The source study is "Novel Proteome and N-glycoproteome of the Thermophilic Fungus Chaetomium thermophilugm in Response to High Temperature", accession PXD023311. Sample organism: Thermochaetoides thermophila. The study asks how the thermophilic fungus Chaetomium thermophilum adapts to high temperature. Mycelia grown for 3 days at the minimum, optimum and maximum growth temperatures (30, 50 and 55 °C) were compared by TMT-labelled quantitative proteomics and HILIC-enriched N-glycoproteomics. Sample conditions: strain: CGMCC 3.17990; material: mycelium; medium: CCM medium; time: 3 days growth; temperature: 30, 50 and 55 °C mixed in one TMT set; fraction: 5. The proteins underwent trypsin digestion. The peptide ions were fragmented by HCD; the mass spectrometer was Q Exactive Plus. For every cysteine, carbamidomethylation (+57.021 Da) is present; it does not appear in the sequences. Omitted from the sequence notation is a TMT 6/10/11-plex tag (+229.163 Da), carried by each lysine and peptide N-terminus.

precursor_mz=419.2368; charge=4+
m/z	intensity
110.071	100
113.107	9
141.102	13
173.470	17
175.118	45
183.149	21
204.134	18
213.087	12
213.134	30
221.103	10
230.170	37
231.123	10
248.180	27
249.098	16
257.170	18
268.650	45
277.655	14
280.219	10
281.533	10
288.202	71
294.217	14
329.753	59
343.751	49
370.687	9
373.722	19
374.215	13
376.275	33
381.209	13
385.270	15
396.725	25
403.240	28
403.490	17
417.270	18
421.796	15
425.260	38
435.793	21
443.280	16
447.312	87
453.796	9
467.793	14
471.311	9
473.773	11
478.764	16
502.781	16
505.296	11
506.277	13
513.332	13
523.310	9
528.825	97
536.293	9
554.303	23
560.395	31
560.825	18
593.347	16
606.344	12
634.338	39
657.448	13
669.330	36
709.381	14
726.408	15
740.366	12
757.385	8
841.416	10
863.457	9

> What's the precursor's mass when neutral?
1672.918 Da, obtained as 4 × (m/z − 1.00728).

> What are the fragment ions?
175.118 y1
288.202 y2
425.260 y3
213.134 y3^2
554.303 y4
277.655 y4^2
669.330 y5
740.366 y6
370.687 y6^2
841.416 y7
294.217 b1^2
343.751 b2^2
417.270 b3^2
467.793 b4^2
560.825 b6^2
536.293 y4-H2O
268.650 y4-H2O^2
403.240 precursor-CH4SO^4
110.071 imm(H)
230.170 whole tag
403.490 precursor-CH4SO^4 iso1

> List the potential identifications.
KVM(ox)TADEHLR (prob. 0.90)

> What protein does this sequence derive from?
Fe2OG dioxygenase domain-containing protein (CTHT_0064990, G0SG45, Chaetomium thermophilum), residues 344 to 353.

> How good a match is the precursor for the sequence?
The m/z calculates to 419.2407, so the error is -9.3 ppm.

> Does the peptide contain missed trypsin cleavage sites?
Missed sites: 1, after K1.

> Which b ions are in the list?
b1, b2, b3, b4 and b6.